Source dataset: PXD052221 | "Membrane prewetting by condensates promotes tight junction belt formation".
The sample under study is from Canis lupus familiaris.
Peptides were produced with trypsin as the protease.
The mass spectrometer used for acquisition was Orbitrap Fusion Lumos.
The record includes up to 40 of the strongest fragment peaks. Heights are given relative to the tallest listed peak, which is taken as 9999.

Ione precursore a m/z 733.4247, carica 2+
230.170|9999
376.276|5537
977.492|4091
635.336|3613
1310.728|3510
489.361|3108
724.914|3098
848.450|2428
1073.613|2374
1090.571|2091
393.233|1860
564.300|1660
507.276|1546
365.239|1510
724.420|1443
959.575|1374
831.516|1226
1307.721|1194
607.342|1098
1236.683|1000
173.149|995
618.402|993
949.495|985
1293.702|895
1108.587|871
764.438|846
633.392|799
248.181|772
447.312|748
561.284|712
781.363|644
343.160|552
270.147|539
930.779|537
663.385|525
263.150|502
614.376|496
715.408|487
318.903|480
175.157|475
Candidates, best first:
  [TMT6plex]-YNGAVNEIK[TMT6plex] | confident
Formula: C60[13C]8H110N14[15N]2O19; Theoretical neutral mass: 1464.8342 Da; Intensity explained: 75%; Bond coverage: 7 of 8; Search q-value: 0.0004; Organism: Canis lupus; Measured neutral mass: 1464.835 Da; Residues whose order the peaks leave open: V5-N6
Annotated peaks:
ion	m/z
tag ion	230.170
y1	376.276
b7	977.492
b4	635.336
y2	489.361
prec-NH3++	724.914
b6	848.450
y8	1073.613
b8	1090.571
b1	393.233
b3	564.300
b2	507.276
a1	365.239
prec-H2O++	724.420
y7	959.575
y5	831.516
a4	607.342
y3	618.402
a7	949.495
int. VNE	343.160